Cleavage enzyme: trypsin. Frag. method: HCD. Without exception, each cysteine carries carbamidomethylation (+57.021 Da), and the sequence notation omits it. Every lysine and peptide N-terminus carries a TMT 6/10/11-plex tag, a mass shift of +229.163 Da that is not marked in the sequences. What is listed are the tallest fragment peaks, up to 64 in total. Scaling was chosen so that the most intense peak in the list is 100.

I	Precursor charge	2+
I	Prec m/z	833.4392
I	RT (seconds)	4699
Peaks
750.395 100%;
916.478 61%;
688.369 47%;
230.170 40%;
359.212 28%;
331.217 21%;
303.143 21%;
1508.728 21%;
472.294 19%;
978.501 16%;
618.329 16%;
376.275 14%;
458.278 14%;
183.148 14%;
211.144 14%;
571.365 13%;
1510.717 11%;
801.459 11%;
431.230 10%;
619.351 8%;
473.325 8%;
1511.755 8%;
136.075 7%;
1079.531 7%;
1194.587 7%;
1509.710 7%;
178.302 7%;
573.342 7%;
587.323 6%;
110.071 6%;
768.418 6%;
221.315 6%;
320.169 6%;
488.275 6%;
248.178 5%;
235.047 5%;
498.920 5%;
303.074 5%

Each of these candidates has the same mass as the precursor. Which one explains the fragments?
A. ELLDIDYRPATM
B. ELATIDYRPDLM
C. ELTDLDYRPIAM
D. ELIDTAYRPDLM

Select C (ELTDLDYRPIAM).

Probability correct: 0.99
Fragment annotation: immonium Y at 136.075, internal PI-CO at 183.148, internal PI at 211.144, tag ion at 230.170, internal YR at 320.169, a1 at 331.217, b1 at 359.212, y4 at 431.230, b2 at 472.294, b3 at 573.342, y5 at 587.323, b8++ at 618.329, b4 at 688.369, y6 at 750.395, b5 at 801.459, b6 at 916.478, y8 at 978.501, b7 at 1079.531, y10 at 1194.587